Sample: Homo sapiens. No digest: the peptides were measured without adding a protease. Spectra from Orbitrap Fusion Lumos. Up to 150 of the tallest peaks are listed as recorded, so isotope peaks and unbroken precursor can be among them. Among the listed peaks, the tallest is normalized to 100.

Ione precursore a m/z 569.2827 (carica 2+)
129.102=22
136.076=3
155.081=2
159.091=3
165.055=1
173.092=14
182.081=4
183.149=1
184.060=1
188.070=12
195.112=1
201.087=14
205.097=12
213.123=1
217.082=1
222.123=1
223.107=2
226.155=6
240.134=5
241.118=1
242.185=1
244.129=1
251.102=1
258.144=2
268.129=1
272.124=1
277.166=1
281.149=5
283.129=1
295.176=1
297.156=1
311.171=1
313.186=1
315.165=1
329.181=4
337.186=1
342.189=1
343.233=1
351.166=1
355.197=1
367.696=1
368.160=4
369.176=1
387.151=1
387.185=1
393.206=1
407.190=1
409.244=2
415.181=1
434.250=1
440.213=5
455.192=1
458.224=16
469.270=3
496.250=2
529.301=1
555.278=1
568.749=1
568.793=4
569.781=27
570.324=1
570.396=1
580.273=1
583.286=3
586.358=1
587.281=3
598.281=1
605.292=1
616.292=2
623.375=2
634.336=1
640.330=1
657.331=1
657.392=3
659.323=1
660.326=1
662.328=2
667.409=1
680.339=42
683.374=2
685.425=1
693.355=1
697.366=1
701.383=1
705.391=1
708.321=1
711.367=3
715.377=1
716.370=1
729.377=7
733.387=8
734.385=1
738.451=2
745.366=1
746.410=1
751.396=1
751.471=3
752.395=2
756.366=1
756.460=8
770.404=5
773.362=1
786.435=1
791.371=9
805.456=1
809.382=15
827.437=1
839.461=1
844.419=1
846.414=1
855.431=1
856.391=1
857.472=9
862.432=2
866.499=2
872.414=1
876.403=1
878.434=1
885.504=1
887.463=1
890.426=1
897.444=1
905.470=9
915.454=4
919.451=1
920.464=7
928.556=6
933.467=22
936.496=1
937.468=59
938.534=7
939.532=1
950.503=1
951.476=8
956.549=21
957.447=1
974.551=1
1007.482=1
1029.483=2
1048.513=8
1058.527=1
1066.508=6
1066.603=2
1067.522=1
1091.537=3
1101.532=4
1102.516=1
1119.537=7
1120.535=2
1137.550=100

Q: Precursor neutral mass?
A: 1136.551 Da, i.e. (m/z − 1.00728) × 2.

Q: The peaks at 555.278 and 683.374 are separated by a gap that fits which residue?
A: The two peaks differ by 128.096; this matches lysine (K), residue mass 128.095.

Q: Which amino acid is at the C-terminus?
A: Residue: tryptophan (W).

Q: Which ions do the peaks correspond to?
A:
1137.550 parent
937.468 y7
680.339 y5
933.467 b8
458.224 b4
809.382 y6
201.087 b2
173.092 a2
205.097 y1
905.470 a8
791.371 y6-18
1048.513 y8-18
226.155 PK internal
440.213 b4-18
240.134 EK-18 internal
770.404 b7
368.160 y2
329.181 b3
915.454 b8-18
583.286 y4
159.091 imm(W)
136.076 imm(Y)
683.374 b6
223.107 SY-28 internal
752.395 b7-18
258.144 EK internal
662.328 y5-18
251.102 SY internal
313.186 PKS internal
355.197 KEP internal
455.192 y3
387.185 EKE internal
555.278 b5
311.171 b3-18
337.186 KEP-18 internal
369.176 EKE-18 internal
342.189 b6^2
295.176 PKS-18 internal

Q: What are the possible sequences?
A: AEKEPKSYW 0.99

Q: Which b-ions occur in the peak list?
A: b2, b3, b4, b5, b6, b7 and b8.

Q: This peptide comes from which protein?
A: Syntaphilin (SNPH, O15079), residues 413 to 421.